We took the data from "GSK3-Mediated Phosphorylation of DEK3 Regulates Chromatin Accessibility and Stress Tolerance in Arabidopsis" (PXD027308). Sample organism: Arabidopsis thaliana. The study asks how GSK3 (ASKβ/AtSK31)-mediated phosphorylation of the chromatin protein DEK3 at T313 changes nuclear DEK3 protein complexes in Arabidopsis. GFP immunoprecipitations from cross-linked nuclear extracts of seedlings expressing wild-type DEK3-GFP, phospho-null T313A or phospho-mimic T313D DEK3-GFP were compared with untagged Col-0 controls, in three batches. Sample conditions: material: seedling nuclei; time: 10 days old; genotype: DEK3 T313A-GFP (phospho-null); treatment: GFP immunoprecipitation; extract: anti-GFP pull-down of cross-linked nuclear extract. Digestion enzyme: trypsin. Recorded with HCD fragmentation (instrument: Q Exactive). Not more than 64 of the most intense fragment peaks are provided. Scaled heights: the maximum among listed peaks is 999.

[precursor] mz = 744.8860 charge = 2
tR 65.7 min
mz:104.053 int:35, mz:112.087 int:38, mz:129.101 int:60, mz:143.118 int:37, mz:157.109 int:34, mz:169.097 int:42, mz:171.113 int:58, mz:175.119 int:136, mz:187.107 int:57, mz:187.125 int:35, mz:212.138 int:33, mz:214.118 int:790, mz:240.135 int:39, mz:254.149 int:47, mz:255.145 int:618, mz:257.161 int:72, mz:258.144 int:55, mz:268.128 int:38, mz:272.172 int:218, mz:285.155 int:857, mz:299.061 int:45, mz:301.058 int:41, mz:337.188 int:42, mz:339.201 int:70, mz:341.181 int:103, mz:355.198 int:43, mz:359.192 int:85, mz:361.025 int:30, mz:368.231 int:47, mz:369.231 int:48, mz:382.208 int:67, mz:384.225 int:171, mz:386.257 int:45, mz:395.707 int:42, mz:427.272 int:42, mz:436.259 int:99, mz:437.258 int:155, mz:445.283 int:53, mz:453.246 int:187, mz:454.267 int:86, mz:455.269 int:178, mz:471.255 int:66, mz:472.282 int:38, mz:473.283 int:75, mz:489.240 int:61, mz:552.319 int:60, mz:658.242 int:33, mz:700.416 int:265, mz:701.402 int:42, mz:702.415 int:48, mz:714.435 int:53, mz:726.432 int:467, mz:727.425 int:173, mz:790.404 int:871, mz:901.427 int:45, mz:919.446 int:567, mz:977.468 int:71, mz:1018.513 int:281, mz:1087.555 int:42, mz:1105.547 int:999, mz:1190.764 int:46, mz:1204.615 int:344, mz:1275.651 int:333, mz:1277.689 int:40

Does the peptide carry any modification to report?
No modification to report.

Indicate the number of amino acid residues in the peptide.
Number of residues: 15.

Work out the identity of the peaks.
ion	m/z
y(11)	1105.547
y(8)	790.404
b(3)	285.155
b(2)	214.118
y(9)	919.446
y(12)	1204.615
y(13)	1275.651
y(10)	1018.513
b(5)-H2O	453.246
b(4)	384.225
y(1)	175.119
a(3)	257.161
b(5)	471.255
b(6)-H2O	552.319
int VA	171.113
int VS	187.107
int AVS	258.144
int VS-H2O	169.097
y(8) 2+	395.707
int AVS-H2O	240.135
immonium R-NH3	112.087
b(3)-NH3	268.128
int VA-CO	143.118
y(1)-H2O	157.109

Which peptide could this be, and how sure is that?
NVAVSVEPTSSSGVR
Assignment confidence: near certain

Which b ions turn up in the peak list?
b2, b3, b4 and b5.